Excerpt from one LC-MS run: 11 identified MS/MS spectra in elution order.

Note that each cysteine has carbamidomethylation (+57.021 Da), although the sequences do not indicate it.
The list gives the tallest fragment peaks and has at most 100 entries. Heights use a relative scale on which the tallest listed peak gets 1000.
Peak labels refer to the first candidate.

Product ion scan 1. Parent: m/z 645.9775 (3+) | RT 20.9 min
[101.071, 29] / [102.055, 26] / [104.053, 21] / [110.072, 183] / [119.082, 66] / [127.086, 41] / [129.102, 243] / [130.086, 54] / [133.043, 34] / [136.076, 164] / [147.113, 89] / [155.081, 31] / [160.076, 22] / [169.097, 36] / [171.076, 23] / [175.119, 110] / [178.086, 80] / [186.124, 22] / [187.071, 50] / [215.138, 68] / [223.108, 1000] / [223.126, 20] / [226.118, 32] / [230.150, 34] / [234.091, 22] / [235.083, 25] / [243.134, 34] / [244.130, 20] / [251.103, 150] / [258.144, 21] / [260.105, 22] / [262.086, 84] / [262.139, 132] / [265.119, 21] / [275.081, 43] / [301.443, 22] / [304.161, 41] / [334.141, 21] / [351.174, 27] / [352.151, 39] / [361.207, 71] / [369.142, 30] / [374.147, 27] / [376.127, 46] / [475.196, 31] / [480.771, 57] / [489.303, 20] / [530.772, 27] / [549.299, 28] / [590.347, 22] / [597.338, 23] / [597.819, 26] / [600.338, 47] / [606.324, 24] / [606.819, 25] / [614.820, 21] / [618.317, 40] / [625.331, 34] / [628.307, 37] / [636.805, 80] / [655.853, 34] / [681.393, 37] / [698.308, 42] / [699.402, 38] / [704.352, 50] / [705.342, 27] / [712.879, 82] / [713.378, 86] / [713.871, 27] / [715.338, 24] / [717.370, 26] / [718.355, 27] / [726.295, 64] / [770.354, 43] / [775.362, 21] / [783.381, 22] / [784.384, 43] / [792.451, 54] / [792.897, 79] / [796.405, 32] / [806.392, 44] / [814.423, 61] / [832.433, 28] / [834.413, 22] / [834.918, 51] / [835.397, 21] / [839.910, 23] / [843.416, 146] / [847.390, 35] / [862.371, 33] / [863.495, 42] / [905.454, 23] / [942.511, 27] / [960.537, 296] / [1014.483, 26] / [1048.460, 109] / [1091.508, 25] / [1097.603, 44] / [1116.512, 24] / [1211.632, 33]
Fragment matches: [(223.108, "a2"), (960.537, "y9"), (129.102, "y1-H2O"), (110.072, "Imm-H"), (136.076, "Imm-Y"), (251.103, "b2"), (843.416, "y15^2+"), (262.139, "y2"), (147.113, "y1"), (713.378, "y13^2+ isotope"), (262.086, "internal TC"), (712.879, "y13^2+"), (792.897, "y14^2+"), (361.207, "y3"), (480.771, "y9^2+"), (130.086, "y1-NH3"), (792.451, "y7"), (834.918, "y15-NH3^2+"), (704.352, "y13-NH3^2+"), (600.338, "internal PATTTK"), (376.127, "internal TCN"), (1097.603, "y10"), (784.384, "y14-NH3^2+"), (275.081, "internal CN"), (863.495, "y8"), (352.151, "b3"), (169.097, "internal PA"), (655.853, "y12^2+"), (133.043, "Imm-C(cam)"), (230.150, "internal TK"), (1211.632, "y11"), (475.196, "internal TCNV"), (549.299, "y10^2+"), (942.511, "y9-H2O"), (374.147, "internal CNV"), (597.819, "y11-NH3^2+"), (606.324, "y11^2+"), (234.091, "internal TC-CO"), (590.347, "y5"), (834.413, "y15-H2O^2+"), (334.141, "b3-H2O"), (265.119, "internal YT"), (489.303, "y4"), (244.130, "y2-H2O")]
Peptide call: SYTCNVNHPATTTKVDK (firm)
Precursor error: -2.6 ppm
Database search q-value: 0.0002
Residues whose order the peaks leave open: S1-Y2

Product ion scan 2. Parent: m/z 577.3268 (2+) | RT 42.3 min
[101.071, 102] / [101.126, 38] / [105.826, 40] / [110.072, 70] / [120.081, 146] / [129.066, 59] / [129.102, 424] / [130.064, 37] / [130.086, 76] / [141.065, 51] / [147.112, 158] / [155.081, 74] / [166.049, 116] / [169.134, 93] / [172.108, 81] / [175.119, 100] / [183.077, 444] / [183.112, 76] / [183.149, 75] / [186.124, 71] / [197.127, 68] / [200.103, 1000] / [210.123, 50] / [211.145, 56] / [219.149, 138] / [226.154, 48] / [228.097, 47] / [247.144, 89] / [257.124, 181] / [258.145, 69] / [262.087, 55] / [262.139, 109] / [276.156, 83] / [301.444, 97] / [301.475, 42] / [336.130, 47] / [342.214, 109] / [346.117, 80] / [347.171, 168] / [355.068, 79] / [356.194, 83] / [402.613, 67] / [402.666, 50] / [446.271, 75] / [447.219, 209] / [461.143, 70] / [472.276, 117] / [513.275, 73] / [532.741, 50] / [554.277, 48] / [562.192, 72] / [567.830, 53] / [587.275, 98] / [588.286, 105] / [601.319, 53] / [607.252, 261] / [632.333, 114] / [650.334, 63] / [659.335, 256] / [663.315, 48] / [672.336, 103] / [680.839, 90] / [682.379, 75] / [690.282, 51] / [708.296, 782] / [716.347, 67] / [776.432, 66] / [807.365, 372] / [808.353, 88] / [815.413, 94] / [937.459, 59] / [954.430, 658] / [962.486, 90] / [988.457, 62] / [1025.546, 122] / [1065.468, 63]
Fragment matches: [(129.102, "y1-H2O"), (147.112, "y1"), (1025.546, "y9"), (472.276, "y4"), (815.413, "y7"), (276.156, "y2"), (130.086, "y1-NH3"), (682.379, "b6"), (513.275, "y9^2+"), (258.145, "y2-H2O"), (716.347, "y6"), (601.319, "y5"), (226.154, "b2")]
Peptide call: KPLVDEPVEK (good)
Precursor error: +0.0 ppm
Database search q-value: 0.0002
Residues whose order the peaks leave open: P7-V8
Further peaks fit a co-eluting peptide: AQFVTCGQDK [z=2] - b2 200.103, y2 262.139, b3 347.171, y4 447.219, y5 607.252, y6 708.296, y7 807.365, y8 954.430

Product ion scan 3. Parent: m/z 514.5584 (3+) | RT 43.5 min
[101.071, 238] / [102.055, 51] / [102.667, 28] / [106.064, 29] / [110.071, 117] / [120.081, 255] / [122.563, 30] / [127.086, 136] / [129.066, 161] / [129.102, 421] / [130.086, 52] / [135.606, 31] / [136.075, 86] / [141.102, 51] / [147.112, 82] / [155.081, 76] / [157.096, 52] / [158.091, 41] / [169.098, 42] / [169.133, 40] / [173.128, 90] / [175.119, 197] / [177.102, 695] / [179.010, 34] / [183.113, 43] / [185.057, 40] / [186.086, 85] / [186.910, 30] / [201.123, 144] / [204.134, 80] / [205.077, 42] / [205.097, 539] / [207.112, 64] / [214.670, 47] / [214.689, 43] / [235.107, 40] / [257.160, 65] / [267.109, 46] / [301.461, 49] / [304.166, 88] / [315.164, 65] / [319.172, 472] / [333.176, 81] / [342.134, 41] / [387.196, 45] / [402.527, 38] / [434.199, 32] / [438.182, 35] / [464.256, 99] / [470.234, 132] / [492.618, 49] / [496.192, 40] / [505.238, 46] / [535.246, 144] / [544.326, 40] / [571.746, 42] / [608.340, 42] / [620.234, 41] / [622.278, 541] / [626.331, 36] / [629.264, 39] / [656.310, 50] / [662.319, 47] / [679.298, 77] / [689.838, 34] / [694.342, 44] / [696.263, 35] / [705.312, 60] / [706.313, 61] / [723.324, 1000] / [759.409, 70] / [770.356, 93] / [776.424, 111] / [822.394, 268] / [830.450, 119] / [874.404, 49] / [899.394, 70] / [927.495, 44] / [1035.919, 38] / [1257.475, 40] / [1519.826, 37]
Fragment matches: [(129.102, "y1-H2O"), (101.071, "a2"), (129.066, "b2"), (470.234, "y4"), (110.071, "Imm-H"), (770.356, "y6"), (186.086, "b3"), (147.112, "y1"), (333.176, "y3"), (204.134, "y2"), (899.394, "y7"), (315.164, "y3-H2O"), (130.086, "y1-NH3"), (102.055, "Imm-E"), (656.310, "y5"), (571.746, "y9^2+"), (158.091, "a3"), (629.264, "y10^2+")]
Peptide call: GAGVDDQENWHEGK (firm)
Precursor error: -0.6 ppm
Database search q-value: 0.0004
Residues whose order the peaks leave open: G1-A2, D6-Q7
Further peaks fit a co-eluting peptide: GFVTSTDGSR [z=2] - y1 175.119, b2 205.097, b3 304.166, y3 319.172, y4 434.199, y5 535.246, y6 622.278, y7 723.324, y8 822.394

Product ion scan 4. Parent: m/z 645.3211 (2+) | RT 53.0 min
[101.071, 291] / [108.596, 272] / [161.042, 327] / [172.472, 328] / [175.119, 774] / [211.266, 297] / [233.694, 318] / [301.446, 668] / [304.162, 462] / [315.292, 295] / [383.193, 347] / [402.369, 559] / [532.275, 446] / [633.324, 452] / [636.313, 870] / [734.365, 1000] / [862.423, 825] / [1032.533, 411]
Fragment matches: [(734.365, "y6"), (636.313, "p-H2O^2+"), (862.423, "y7"), (175.119, "y1"), (304.162, "y2"), (633.324, "y5"), (532.275, "y4"), (1032.533, "y9"), (101.071, "a1")]
Peptide call: QEGLQTTVEER (firm)
Precursor error: +1.3 ppm
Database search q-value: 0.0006
Residues whose order the peaks leave open: Q1-E2, G3-L4, V8-E9

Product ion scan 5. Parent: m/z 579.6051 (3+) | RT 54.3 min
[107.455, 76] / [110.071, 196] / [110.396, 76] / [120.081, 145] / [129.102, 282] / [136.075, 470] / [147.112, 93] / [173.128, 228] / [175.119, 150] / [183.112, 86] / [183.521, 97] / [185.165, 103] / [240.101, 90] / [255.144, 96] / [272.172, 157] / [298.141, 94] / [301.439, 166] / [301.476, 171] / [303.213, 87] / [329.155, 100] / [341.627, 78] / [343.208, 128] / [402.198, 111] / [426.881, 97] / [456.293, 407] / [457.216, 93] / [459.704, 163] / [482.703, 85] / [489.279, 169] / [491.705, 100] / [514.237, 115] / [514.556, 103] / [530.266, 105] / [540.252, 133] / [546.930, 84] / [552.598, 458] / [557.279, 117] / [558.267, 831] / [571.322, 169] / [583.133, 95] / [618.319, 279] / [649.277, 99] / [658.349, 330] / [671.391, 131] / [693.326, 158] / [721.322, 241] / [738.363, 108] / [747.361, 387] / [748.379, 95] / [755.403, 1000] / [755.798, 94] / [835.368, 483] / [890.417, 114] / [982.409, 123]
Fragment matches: [(755.403, "y7"), (558.267, "b6"), (835.368, "b8"), (136.075, "Imm-Y"), (456.293, "y4"), (658.349, "y6"), (721.322, "b7"), (571.322, "y5"), (693.326, "a7"), (272.172, "y2"), (175.119, "y1"), (540.252, "b6-H2O"), (343.208, "y3"), (982.409, "b9"), (530.266, "a6"), (491.705, "b9^2+"), (329.155, "b3"), (255.144, "y2-NH3"), (457.216, "b5"), (482.703, "b9-H2O^2+")]
Peptide call: RGDAGTYNM(+15.99)PSDLAPR (firm)
Precursor error: -0.8 ppm
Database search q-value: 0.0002
Residues whose order the peaks leave open: R1-D3, A4-G5

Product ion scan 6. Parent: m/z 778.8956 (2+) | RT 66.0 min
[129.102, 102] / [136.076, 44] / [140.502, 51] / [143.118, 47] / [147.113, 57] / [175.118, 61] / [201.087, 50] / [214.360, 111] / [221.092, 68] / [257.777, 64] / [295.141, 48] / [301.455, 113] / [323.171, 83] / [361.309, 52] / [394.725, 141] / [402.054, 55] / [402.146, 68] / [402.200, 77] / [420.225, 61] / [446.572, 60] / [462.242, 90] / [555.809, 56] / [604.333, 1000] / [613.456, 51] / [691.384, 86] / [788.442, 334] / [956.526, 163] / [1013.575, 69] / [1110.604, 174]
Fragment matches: [(604.333, "y12^2+"), (788.442, "y7"), (1110.604, "y11"), (956.526, "y9"), (394.725, "y7^2+"), (691.384, "y6"), (323.171, "internal PPQ"), (221.092, "b2"), (175.118, "y1"), (420.225, "internal PPPQ"), (555.809, "y11^2+"), (136.076, "Imm-Y")]
Peptide call: GYEPPGPAPPPPPQR (firm)
Precursor error: -1.1 ppm
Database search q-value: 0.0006
Residues whose order the peaks leave open: G1-Y2, P5-G6, P7-A8, P10-Q14

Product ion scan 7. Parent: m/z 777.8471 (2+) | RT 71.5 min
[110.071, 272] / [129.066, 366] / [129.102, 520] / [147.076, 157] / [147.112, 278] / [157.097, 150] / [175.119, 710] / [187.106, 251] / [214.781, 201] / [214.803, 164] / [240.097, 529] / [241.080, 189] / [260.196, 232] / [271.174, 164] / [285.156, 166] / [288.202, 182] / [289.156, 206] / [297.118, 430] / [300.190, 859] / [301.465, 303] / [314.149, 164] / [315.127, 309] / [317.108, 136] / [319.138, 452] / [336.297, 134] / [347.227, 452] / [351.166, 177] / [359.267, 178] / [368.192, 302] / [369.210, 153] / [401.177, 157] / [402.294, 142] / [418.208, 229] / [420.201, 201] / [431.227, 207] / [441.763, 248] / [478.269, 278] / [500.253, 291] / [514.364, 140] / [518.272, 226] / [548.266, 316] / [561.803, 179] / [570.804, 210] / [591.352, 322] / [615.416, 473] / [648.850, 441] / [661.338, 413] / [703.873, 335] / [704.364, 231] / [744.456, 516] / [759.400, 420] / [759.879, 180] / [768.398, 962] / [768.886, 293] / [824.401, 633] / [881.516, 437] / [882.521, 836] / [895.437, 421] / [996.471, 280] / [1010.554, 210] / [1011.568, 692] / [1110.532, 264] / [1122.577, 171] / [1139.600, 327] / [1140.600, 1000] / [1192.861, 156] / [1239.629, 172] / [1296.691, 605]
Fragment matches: [(175.119, "y1"), (824.401, "y6"), (895.437, "y7"), (661.338, "y5"), (548.266, "y4"), (1110.532, "y9"), (289.156, "y2"), (420.201, "y3"), (317.108, "b3")]
Peptide call: DNSQNTAYLQMNR (good)
Precursor error: -6.2 ppm
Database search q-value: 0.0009
Residues whose order the peaks leave open: D1-S3, N5-T6

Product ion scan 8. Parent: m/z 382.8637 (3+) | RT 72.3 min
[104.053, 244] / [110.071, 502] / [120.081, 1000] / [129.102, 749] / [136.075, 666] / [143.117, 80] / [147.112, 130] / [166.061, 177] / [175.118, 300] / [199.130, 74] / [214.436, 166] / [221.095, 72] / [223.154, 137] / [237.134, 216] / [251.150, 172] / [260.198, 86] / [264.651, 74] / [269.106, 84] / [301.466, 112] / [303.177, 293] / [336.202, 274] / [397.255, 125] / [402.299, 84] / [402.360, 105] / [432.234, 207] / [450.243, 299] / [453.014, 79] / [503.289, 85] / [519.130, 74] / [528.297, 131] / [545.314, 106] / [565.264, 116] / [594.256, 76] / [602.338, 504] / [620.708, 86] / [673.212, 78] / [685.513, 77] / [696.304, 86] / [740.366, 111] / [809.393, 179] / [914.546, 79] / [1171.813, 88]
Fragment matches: [(120.081, "Imm-F"), (129.102, "y1-H2O"), (110.071, "Imm-H"), (104.053, "Imm-M"), (528.297, "y4"), (147.112, "y1"), (397.255, "y3"), (740.366, "y6"), (260.198, "y2"), (199.130, "y3^2+"), (264.651, "y4^2+")]
Peptide call: FKMPDMHLK (firm)
Precursor error: -2.9 ppm
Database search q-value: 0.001
Residues whose order the peaks leave open: F1-M3, P4-D5

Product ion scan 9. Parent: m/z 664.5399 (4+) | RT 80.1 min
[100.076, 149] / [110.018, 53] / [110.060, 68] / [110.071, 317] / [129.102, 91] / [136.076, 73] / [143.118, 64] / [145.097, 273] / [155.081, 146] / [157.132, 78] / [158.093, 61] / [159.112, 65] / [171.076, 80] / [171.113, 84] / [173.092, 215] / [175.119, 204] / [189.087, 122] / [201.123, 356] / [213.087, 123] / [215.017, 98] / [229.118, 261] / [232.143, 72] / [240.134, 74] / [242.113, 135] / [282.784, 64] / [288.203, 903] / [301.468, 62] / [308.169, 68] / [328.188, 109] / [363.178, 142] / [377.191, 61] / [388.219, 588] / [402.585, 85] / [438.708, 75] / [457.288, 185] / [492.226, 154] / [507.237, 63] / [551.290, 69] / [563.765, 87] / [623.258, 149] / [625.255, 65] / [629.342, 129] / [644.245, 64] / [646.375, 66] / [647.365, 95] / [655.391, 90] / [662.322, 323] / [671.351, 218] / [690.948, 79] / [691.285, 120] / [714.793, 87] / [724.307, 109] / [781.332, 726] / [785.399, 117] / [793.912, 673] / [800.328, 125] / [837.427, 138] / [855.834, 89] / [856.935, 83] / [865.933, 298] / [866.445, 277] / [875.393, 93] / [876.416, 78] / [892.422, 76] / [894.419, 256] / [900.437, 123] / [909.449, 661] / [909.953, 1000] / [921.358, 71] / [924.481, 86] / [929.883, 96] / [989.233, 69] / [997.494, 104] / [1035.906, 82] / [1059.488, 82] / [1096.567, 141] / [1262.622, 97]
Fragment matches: [(201.123, "a2"), (110.071, "Imm-H"), (229.118, "b2"), (175.119, "y1"), (457.288, "y4"), (629.342, "y6"), (800.328, "y15^2+"), (691.285, "y19^3+ isotope"), (328.188, "b3"), (929.883, "y17^2+"), (875.393, "y8"), (855.834, "y16-NH3^2+"), (563.765, "y10^2+"), (1035.906, "y19^2+"), (690.948, "y19^3+"), (921.358, "y17-NH3^2+"), (158.093, "y1-NH3")]
Peptide call: DLVASVPDMQGDGEDNHMDGDKGPR (good)
Precursor error: -1.2 ppm
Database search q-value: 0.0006
Residues whose order the peaks leave open: D1-L2, A4-V6, P7-D8, M9-Q10, G11-D15, N16-H17, M18-D19, G20-D21, K22-P24
Further peaks fit a co-eluting peptide: ATSGSPARPATVLGTMEMGR [z=3] - b2 173.092, y2 232.143, y4 492.226, y7 781.332, y8 894.419, y12 1262.622

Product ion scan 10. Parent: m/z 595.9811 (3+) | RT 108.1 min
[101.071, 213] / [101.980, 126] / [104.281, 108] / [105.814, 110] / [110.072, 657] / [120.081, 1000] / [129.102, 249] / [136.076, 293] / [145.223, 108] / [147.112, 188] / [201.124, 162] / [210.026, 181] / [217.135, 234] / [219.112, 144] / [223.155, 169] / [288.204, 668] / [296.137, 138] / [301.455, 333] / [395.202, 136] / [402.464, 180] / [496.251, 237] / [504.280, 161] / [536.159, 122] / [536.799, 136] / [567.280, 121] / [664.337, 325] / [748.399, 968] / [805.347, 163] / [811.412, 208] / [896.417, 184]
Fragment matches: [(120.081, "Imm-F"), (748.399, "y6"), (288.204, "y2"), (110.072, "Imm-H"), (664.337, "b7"), (496.251, "b5"), (101.071, "Imm-Q"), (811.412, "b8"), (201.124, "internal VT"), (504.280, "y4"), (219.112, "internal AF"), (296.137, "b3"), (395.202, "b4")]
Peptide call: SAHVTPAFQVPFTDLR (firm)
Precursor error: +0.3 ppm
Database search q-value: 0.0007
Residues whose order the peaks leave open: S1-H3, P6-A7, Q9-V10, P11-F12, T13-D14, L15-R16

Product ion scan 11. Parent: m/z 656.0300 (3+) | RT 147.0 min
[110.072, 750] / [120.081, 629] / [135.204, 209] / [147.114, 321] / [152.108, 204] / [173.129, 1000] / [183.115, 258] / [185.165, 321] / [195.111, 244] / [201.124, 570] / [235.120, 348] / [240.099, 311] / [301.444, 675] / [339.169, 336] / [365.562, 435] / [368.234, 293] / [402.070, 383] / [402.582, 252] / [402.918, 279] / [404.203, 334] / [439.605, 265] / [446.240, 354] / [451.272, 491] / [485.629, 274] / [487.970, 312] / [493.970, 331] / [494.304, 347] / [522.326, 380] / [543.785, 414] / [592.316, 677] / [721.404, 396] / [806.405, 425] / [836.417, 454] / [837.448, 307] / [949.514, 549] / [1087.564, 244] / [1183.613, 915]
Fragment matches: [(173.129, "a2"), (1183.613, "y10"), (110.072, "Imm-H"), (592.316, "y10^2+"), (120.081, "Imm-F"), (201.124, "b2"), (949.514, "y8"), (836.417, "y7"), (543.785, "y9^2+"), (721.404, "y6"), (446.240, "internal FLQG"), (235.120, "internal PH"), (183.115, "b2-H2O")]
Peptide call: SLEQVLLPHIDTFLQGR (good)
Precursor error: -0.1 ppm
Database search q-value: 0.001
Residues whose order the peaks leave open: S1-L2, E3-L7, T12-R17

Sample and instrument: The sample comes from Sus scrofa domesticus. Protein digestion was performed with trypsin. Instrument: Q Exactive HF, HCD.